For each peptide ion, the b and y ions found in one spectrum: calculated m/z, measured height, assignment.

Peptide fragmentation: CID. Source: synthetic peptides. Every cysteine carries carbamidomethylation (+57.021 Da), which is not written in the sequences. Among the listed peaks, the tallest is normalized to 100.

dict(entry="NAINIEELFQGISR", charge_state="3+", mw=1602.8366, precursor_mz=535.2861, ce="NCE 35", peak_mz=[1229.616, 1172.595, 1044.536, 949.510, 897.468, 820.468, 784.384, 745.404, 709.886, 707.383, 655.341, 653.344, 596.322, 560.315, 539.780, 526.298, 475.259, 432.257, 413.214, 410.737, 375.235, 354.195, 299.171, 262.151, 216.632, 186.087, 175.119], intensity=[2, 1, 3, 1, 13, 1, 19, 7, 16, 13, 8, 8, 2, 22, 1, 100, 7, 36, 5, 6, 7, 9, 5, 11, 3, 2, 5], ann=["b11", "b10", "b9", "y8", "b8", "y7", "b7", "y13(2+)", "y12(2+)", "y6", "b6", "y11(2+)", "y10(2+)", "y5", "y9(2+)", "b5", "y8(2+)", "y4", "b4", "y7(2+)", "y3", "y6(2+)", "b3", "y2", "y4(2+)", "b2", "y1"])

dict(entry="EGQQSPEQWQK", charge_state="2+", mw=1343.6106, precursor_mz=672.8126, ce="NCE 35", peak_mz=[1215.575, 1198.512, 1158.554, 1070.454, 1030.495, 902.437, 884.374, 815.405, 756.316, 718.352, 627.273, 608.291, 589.309, 579.781, 530.221, 515.751, 461.251, 451.722, 443.188, 408.206, 315.130, 275.171], intensity=[1, 8, 1, 5, 11, 48, 9, 100, 4, 2, 2, 4, 13, 4, 10, 5, 22, 1, 4, 3, 4, 6], ann=["y10", "b10", "y9", "b9", "y8", "y7", "b8", "y6", "b7", "y5", "b6", "y10(2+)", "y4", "y9(2+)", "b5", "y8(2+)", "y3", "y7(2+)", "b4", "y6(2+)", "b3", "y2"])

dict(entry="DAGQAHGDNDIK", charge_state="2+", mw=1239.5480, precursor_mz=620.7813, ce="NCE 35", peak_mz=[1094.450, 997.470, 981.366, 869.411, 866.339, 798.374, 752.296, 661.315, 637.269, 604.294, 580.247, 563.268, 527.749, 491.186, 489.267, 443.188, 435.209, 399.691, 375.224, 372.151, 260.197, 244.093, 187.071], intensity=[18, 1, 66, 22, 7, 29, 15, 26, 4, 4, 20, 100, 6, 8, 21, 3, 3, 3, 2, 3, 41, 1, 2], ann=["b11", "y9", "b10", "y8", "b9", "y7", "b8", "y6", "b7", "y5", "b6", "y11(2+)", "y10(2+)", "b10(2+)", "y4", "b5", "y8(2+)", "y7(2+)", "y3", "b4", "y2", "b3", "b2"])

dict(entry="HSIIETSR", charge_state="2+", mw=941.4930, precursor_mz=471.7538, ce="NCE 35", peak_mz=[805.441, 768.389, 718.409, 681.357, 605.325, 580.309, 492.241, 451.266, 403.224, 384.698, 363.199, 341.182, 338.182, 303.166, 262.151, 226.137, 225.098, 175.119], intensity=[92, 5, 100, 3, 59, 12, 21, 15, 2, 2, 22, 2, 16, 2, 17, 5, 59, 6], ann=["y7", "b7", "y6", "b6", "y5", "b5", "y4", "b4", "y7(2+)", "b7(2+)", "y3", "b6(2+)", "b3", "y5(2+)", "y2", "b4(2+)", "b2", "y1"])

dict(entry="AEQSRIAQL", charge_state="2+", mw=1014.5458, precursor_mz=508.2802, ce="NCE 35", peak_mz=[884.458, 815.473, 756.400, 687.415, 685.363, 600.383, 572.279, 472.762, 444.282, 442.733, 416.178, 408.240, 378.704, 344.211, 331.198, 329.146, 300.695, 260.160, 201.087], intensity=[6, 8, 35, 5, 16, 2, 16, 1, 16, 100, 2, 15, 5, 1, 7, 2, 1, 12, 4], ann=["b8", "y7", "b7", "y6", "b6", "y5", "b5", "y8(2+)", "y4", "b8(2+)", "b4", "y7(2+)", "b7(2+)", "y6(2+)", "y3", "b3", "y5(2+)", "y2", "b2"])

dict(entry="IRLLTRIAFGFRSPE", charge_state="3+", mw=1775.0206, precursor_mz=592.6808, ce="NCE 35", peak_mz=[1141.720, 1084.699, 1023.526, 937.631, 910.442, 866.593, 839.405, 814.991, 766.465, 753.925, 722.949, 697.383, 692.336, 644.898, 640.841, 635.315, 597.408, 571.364, 542.853, 496.361, 488.246, 469.319, 455.725, 420.206, 383.277, 377.258, 346.672, 332.145, 318.161, 299.208, 270.192, 245.113, 192.142], intensity=[1, 1, 9, 1, 9, 1, 17, 100, 5, 68, 8, 15, 21, 8, 6, 5, 3, 20, 17, 8, 22, 6, 4, 5, 2, 16, 2, 10, 1, 1, 6, 10, 1], ann=["b10", "b9", "y9", "b8", "y8", "b7", "y7", "b14(2+)", "b13(2+)", "y13(2+)", "b12(2+)", "y12(2+)", "y6", "b11(2+)", "y11(2+)", "y5", "b5", "b10(2+)", "b9(2+)", "b4", "y4", "b8(2+)", "y8(2+)", "y7(2+)", "b3", "b6(2+)", "y6(2+)", "y3", "y5(2+)", "b5(2+)", "b2", "y2", "b3(2+)"])

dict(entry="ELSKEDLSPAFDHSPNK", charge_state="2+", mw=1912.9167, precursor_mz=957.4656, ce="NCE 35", peak_mz=[1784.881, 1767.818, 1671.797, 1653.776, 1584.765, 1556.723, 1469.691, 1456.670, 1332.632, 1327.628, 1217.605, 1212.601, 1099.517, 1070.536, 1012.485, 999.499, 915.432, 902.447, 892.944, 884.413, 844.395, 836.402, 827.391, 815.415, 735.349, 728.839, 702.330, 697.326, 664.318, 609.306, 587.304, 582.299, 535.772, 506.746, 500.253, 458.261, 458.220, 445.241, 358.208, 330.166], intensity=[1, 1, 1, 1, 1, 17, 11, 20, 46, 26, 12, 46, 61, 5, 100, 1, 7, 32, 29, 58, 11, 28, 15, 19, 3, 1, 28, 17, 1, 1, 7, 49, 1, 1, 1, 4, 4, 12, 19, 1], ann=["y16", "b16", "y15", "b15", "y14", "b14", "b13", "y13", "b12", "y12", "b11", "y11", "y10", "b10", "y9", "b9", "y8", "b8", "y16(2+)", "b16(2+)", "y7", "y15(2+)", "b15(2+)", "b7", "b13(2+)", "y13(2+)", "b6", "y6", "y12(2+)", "b11(2+)", "b5", "y5", "b10(2+)", "y9(2+)", "b9(2+)", "b4", "y8(2+)", "y4", "y3", "b3"])

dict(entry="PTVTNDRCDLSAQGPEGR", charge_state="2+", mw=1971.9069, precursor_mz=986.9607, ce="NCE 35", peak_mz=[1798.802, 1741.781, 1574.698, 1515.686, 1460.655, 1458.664, 1345.628, 1330.606, 1259.568, 1189.527, 1172.536, 1059.452, 1029.496, 944.425, 938.434, 914.469, 899.905, 887.910, 871.394, 801.385, 784.395, 758.346, 730.831, 714.353, 673.318, 643.316, 630.288, 628.294, 595.267, 515.257, 515.252, 513.267, 458.236, 399.224, 298.176], intensity=[2, 11, 1, 3, 5, 6, 9, 6, 5, 14, 10, 81, 10, 8, 5, 100, 1, 3, 2, 19, 13, 2, 3, 12, 77, 5, 2, 9, 1, 13, 13, 3, 8, 1, 1], ann=["b17", "b16", "y14", "b14", "y13", "b13", "y12", "b12", "b11", "y11", "b10", "b9", "y10", "b8", "y17(2+)", "y9", "b17(2+)", "y16(2+)", "b16(2+)", "y8", "b7", "b14(2+)", "y13(2+)", "y7", "y12(2+)", "y6", "b11(2+)", "b6", "y11(2+)", "y5", "y10(2+)", "b5", "y4", "b4", "b3"])

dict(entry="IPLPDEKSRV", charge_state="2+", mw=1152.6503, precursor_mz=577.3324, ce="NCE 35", peak_mz=[1040.573, 1036.579, 943.521, 880.477, 830.437, 793.445, 733.384, 665.350, 618.357, 536.308, 520.790, 518.793, 489.314, 472.264, 440.742, 421.281, 415.722, 397.226, 367.196, 361.219, 324.228, 309.682, 274.187, 211.144], intensity=[4, 1, 20, 1, 94, 2, 4, 3, 13, 7, 100, 22, 7, 34, 1, 1, 48, 1, 3, 3, 14, 1, 1, 20], ann=["y9", "b9", "y8", "b8", "y7", "b7", "y6", "b6", "y5", "b5", "y9(2+)", "b9(2+)", "y4", "y8(2+)", "b8(2+)", "b4", "y7(2+)", "b7(2+)", "y6(2+)", "y3", "b3", "y5(2+)", "y2", "b2"])